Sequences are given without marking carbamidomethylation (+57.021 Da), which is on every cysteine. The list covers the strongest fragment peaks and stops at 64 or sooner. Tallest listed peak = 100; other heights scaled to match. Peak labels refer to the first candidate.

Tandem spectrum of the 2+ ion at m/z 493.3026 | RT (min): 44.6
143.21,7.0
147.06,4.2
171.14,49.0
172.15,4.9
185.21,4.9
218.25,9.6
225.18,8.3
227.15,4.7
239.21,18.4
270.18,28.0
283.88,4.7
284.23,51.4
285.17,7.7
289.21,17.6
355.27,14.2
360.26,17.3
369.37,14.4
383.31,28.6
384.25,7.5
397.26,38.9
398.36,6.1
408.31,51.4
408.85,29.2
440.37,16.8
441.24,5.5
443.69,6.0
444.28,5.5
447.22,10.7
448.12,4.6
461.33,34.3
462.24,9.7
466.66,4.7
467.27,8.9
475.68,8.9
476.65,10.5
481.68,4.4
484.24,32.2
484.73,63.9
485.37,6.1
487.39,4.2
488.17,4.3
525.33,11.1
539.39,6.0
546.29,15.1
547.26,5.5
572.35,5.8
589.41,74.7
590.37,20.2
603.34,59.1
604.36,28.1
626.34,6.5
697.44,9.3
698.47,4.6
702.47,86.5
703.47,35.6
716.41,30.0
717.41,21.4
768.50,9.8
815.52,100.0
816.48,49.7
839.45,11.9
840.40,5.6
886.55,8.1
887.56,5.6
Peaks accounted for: 147.06 (y1 +K), 218.25 (y2 +A), 289.21 (y3 +A), 360.26 (y4 +A), 461.33 (y5 +T), 589.41 (y6 +Q), 702.47 (y7 +L), 815.52 (y8 +I), 408.31 (y8^2), 886.55 (y9 +A), 171.14 (b2 +VA), 284.23 (b3 +I), 397.26 (b4 +L), 525.33 (b5 +Q), 626.34 (b6 +T), 697.44 (b7 +A), 768.50 (b8 +A), 839.45 (b9 +A), 444.28 (y5-NH3), 572.35 (y6-NH3), 143.21 (a2), 369.37 (a4), 484.73 (p-H2O^2), 398.36 (b4 iso1), 462.24 (y5 iso1), 590.37 (y6 iso1), 698.47 (b7 iso1), 703.47 (y7 iso1), 816.48 (y8 iso1), 840.40 (b9 iso1), 887.56 (y9 iso1)
Match: VAILQTAAAK
Est. probability: 99%
Mods: none
Formula: C44H80N12O13
Calculated mass: 984.5968 Da
Explained intensity: 65%
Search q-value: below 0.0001
Organism: Prymnesium parvum

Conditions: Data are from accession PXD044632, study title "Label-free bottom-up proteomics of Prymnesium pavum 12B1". Taxonomy: Prymnesium parvum. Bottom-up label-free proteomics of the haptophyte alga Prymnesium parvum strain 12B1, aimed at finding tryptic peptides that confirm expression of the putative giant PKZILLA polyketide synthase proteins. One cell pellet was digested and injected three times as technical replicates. Conditions of this sample: strain: 12B1; material: lyophilized cell pellet; extract: tryptic peptides (urea/SDS lysate). Enzyme used for proteolysis: trypsin. Recorded with CID fragmentation (instrument: Orbitrap Fusion). Expect fragment mass errors of up to 0.5 m/z.